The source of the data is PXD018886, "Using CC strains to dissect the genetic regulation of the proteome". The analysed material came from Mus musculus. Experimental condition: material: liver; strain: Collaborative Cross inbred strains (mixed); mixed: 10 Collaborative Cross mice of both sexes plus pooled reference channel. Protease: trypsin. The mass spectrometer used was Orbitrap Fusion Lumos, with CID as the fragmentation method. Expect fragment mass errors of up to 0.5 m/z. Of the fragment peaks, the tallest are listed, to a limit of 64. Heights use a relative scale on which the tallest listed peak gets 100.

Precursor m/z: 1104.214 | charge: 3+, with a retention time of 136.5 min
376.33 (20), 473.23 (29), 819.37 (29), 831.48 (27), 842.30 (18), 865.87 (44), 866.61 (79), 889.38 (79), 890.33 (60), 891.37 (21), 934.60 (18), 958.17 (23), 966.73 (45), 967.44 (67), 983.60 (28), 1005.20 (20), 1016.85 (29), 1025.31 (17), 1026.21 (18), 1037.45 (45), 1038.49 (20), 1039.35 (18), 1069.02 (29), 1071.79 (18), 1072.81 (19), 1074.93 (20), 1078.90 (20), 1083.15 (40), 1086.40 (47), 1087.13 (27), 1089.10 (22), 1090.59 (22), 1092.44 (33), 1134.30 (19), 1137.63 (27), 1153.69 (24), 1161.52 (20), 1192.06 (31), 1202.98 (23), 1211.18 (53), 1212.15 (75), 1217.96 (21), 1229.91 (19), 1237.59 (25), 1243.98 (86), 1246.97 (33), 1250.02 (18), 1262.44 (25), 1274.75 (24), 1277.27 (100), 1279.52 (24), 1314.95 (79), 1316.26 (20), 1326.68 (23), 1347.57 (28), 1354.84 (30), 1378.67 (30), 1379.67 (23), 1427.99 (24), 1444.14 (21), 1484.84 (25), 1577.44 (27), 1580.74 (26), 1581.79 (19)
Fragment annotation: b(5) at 819.37 | y(22)+++ at 831.48 | y(15)++ at 865.87 | y(8) at 889.38 | y(17)++ at 967.44 | b(15)++ at 983.60 | b(7) at 1037.45 | b(7) isotope at 1038.49 | y(19)++ at 1089.10 | y(20)++ at 1137.63 | y(21)++ at 1211.18 | y(22)-H2O++ at 1237.59 | y(22)++ at 1246.97 | b(20)++ at 1262.44 | b(22)++ at 1347.57 | b(10) at 1378.67 | b(10) isotope at 1379.67 | y(25)++ at 1427.99 | b(12) at 1580.74 | b(12) isotope at 1581.79
Proposed sequence: (tmt)-NLFSQAFPEDSDNRDVIEDTLGC(cam)LLGR (confidence 0.99)
PTMs: a TMT 6/10/11-plex tag on the N-terminus and carbamidomethylation on C23
Formula: C139[13C]4H225N38[15N]O49S
Theoretical neutral mass: 3309.6139 Da
Bonds covered: 11 of 26
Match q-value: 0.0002
Organism: Mus musculus
Precursor neutral mass: 3309.620 Da
Stretches of unproven order: N1-L2, F3-Q5, E9-D10, S11-D12, N13-D15, V16-D19, L21-G22, C23-R27